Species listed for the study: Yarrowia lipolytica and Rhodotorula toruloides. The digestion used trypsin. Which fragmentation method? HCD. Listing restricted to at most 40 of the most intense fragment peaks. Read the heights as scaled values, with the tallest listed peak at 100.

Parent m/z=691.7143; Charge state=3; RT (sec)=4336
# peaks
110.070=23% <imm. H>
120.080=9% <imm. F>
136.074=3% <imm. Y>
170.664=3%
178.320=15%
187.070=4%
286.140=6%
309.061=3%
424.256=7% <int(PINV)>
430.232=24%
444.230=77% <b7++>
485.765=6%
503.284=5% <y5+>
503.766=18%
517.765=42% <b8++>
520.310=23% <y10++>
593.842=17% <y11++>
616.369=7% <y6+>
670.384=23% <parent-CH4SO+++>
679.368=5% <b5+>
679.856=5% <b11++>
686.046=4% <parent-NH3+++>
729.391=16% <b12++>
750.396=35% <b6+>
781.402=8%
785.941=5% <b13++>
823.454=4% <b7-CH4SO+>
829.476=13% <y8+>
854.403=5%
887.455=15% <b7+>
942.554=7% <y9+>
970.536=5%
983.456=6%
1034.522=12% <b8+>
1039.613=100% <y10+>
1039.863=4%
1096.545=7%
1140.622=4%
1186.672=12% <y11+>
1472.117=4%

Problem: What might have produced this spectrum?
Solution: M(ox)RLVYAHFPINVIIAGDK 0.99

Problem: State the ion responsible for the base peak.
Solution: The peak at m/z 1039.613 is y10+: the last 10 residues (PINVIIAGDK), charge 1+.

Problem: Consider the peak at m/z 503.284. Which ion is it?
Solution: What appears at m/z 503.284 is y5+, namely the last 5 residues (IAGDK), charge 1+.

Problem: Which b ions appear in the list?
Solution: b5, b6, b7, b8, b11, b12 and b13.

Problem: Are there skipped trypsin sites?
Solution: 1 skipped, after R2.